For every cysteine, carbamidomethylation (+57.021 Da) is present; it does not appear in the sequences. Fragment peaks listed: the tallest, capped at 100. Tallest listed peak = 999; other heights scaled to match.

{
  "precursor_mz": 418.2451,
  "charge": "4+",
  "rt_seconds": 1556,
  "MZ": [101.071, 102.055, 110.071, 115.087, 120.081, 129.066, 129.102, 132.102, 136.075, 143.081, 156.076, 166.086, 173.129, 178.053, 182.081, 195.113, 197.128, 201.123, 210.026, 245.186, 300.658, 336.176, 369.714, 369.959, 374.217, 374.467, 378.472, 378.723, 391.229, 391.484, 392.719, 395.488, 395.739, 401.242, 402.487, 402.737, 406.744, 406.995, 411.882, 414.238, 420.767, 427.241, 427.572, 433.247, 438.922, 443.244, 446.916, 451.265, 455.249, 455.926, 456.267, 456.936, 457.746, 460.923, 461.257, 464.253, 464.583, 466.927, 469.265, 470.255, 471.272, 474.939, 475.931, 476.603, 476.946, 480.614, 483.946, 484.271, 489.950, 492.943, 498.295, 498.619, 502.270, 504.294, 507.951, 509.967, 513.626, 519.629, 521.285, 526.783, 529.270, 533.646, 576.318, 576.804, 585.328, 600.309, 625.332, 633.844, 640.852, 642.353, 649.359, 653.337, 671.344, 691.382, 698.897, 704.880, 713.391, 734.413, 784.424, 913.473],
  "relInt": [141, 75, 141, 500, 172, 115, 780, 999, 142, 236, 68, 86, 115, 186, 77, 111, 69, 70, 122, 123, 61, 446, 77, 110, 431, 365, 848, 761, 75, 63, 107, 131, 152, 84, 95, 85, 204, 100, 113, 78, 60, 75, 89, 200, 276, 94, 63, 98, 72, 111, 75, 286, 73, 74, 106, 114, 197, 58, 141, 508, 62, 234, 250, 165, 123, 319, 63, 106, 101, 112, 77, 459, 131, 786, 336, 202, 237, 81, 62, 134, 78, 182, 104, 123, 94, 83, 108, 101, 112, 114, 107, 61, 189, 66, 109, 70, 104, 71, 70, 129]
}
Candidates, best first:
1) AAKREDLEKKQQLL (confidence 99%)
Theoretical neutral mass: 1668.9523 Da | Cleavages seen: 9 of 13 | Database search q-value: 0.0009 | Protein match: Structural maintenance of chromosomes protein 3 (SMC3, Q9UQE7) | Protein positions: 484-497 | Organism: Homo sapiens | Residues whose order the peaks leave open: K3-D6, K10-Q11
Assigned peaks: 132.102 [y1] | 245.186 [y2] | 509.967 [y12³⁺] | 533.646 [y13³⁺] | 143.081 [b2] | 671.344 [b6] | 336.176 [b6²⁺] | 784.424 [b7] | 392.719 [b7²⁺] | 913.473 [b8] | 521.285 [b9²⁺] | 649.359 [b11²⁺] | 433.247 [b11³⁺] | 713.391 [b12²⁺] | 475.931 [b12³⁺] | 513.626 [b13³⁺] | 484.271 [y4-NH3] | 653.337 [b6-H2O] | 640.852 [b11-NH3²⁺] | 704.880 [b12-NH3²⁺] | 115.087 [a2] | 529.270 [int KRED] | 101.071 [immonium Q] | 102.055 [immonium E]

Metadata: The sample material stems from Homo sapiens. Conditions of this sample: material: prefrontal cortex, sarkosyl-insoluble filament extract; clinical group: FTLD-TDP type C; extract: sarkosyl-insoluble, chymotrypsin digest; fraction: 2. Cleavage enzyme: chymotrypsin. These are HCD spectra acquired on Q Exactive Plus.